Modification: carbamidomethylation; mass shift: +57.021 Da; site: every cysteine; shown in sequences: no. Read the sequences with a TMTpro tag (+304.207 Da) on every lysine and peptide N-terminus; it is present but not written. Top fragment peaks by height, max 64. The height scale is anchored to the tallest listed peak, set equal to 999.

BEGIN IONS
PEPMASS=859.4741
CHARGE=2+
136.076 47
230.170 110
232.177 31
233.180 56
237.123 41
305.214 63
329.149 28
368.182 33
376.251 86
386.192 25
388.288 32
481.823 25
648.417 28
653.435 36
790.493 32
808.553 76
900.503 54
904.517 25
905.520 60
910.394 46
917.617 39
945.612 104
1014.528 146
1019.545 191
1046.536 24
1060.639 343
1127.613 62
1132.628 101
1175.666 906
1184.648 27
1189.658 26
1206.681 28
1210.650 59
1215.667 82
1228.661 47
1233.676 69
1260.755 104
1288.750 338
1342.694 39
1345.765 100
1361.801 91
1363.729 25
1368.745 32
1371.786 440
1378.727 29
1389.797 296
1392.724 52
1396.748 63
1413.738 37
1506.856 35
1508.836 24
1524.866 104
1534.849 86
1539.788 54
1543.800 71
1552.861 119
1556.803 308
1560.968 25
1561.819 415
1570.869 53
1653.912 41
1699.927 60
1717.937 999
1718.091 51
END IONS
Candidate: AKHDDLTYF
Confidence: 99%
Modifications: only the fixed ones
Elemental formula: C67[13C]14H122N14[15N]4O22
Cleavages seen: 8 of 8
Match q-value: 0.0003
Source protein: Cystatin-B-like (LOC103061292, A0A9F2WHA7)
Organism: Python bivittatus
Measured neutral mass: 1716.934 Da
Order not shown by the fragments: none
Peak assignments:
* 1717.94 = prec+
* 1175.67 = b5+
* 1371.79 = b7-H2O+
* 1060.64 = b4+
* 1288.75 = b6+
* 1389.80 = b7+
* 1552.86 = b8+
* 945.61 = b3+
* 1524.87 = a8+
* 1260.76 = a6+
* 1361.80 = a7+
* 1534.85 = b8-H2O+
* 376.25 = b1+
* 808.55 = b2+
* 305.21 = tag ion
* 136.08 = imm. Y
* 910.39 = y7+
* 917.62 = a3+
* 1342.69 = y8+
* 329.15 = y2+

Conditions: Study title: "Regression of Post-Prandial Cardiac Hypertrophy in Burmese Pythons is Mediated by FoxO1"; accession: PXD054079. Organism: Python bivittatus. Sample conditions: material: heart ventricle tissue; mixed: pooled feeding timepoints (TMT multiplex). Enzyme used for proteolysis: trypsin. The instrument was Q Exactive HF-X. Note that fragments of known charge are reported as if singly charged.